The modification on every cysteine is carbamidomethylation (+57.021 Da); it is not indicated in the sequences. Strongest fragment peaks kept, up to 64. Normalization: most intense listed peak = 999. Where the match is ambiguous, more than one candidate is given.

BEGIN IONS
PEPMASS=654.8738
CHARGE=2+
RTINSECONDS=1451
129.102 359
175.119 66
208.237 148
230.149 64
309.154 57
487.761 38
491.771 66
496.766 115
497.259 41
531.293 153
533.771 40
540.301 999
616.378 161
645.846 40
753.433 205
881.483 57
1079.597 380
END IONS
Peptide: TKPTQHSVAALR
Chance of being right: 0.99
Molecular formula: C56H97N19O17
Monoisotopic mass: 1307.7310 Da
Error: +1.6 ppm
Intensity explained: 72%
Bonds covered: 6 of 11
Taxon: Amycolatopsis mediterranei
Stretches of unproven order: T1-K2, S7-L11
What each peak is:
y1	175.119
b2	230.149
y9++	491.771
y10-H2O++	531.293
y10++	540.301
y6	616.378
y7	753.433
y8	881.483
y10	1079.597

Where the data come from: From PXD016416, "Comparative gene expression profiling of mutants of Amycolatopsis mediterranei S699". The sample originates from Amycolatopsis mediterranei S699. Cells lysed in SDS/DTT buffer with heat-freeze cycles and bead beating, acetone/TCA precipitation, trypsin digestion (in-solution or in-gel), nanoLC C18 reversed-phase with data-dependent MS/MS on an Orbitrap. Conditions of this sample: material: cells. Digested with trypsin. The experiment used Q Exactive as its mass spectrometer.